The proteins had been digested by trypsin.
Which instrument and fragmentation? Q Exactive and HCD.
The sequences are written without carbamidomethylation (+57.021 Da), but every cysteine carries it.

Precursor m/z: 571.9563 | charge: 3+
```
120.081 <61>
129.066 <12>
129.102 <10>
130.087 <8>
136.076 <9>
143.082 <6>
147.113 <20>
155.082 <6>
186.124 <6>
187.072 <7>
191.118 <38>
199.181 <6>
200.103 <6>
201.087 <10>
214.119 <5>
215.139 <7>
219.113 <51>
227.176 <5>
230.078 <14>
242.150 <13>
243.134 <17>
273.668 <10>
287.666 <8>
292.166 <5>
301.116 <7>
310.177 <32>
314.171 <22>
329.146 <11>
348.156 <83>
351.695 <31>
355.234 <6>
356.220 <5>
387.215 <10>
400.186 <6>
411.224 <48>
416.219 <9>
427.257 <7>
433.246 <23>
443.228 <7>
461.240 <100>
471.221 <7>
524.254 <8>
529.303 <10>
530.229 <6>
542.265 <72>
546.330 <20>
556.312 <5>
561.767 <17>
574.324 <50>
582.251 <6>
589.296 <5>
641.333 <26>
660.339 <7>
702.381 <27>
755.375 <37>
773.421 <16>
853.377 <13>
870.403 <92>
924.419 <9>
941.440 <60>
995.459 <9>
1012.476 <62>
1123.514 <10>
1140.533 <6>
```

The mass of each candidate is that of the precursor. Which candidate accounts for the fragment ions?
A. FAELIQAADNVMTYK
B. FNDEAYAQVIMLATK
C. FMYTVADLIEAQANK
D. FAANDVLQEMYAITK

A.

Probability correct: 99%
What each peak is:
120.081 → F immonium
129.102 → y1-H2O
130.087 → y1-NH3
136.076 → Y immonium
143.082 → internal AA
147.113 → y1
186.124 → internal NV-CO
187.072 → internal AD
191.118 → a2
199.181 → internal LI-CO
200.103 → internal QA
201.087 → internal AE
214.119 → internal NV
215.139 → internal EL-CO
219.113 → b2
227.176 → internal LI
230.078 → internal DN
242.150 → internal IQ
243.134 → internal EL
292.166 → y2-H2O
301.116 → internal ADN
310.177 → y2
314.171 → internal AEL
329.146 → internal DNV
348.156 → b3
355.234 → internal LIQ
356.220 → internal ELI
400.186 → internal ADNV
411.224 → y3
427.257 → internal AELI
433.246 → a4
443.228 → b4-H2O
461.240 → b4
471.221 → y8^2
524.254 → y4-H2O
542.265 → y4
546.330 → a5
556.312 → b5-H2O
561.767 → y10-H2O^2
574.324 → b5
641.333 → y5
702.381 → b6
755.375 → y6
773.421 → b7
853.377 → y7-NH3
870.403 → y7
924.419 → y8-NH3
941.440 → y8
995.459 → y9-NH3
1012.476 → y9
1123.514 → y10-NH3
1140.533 → y10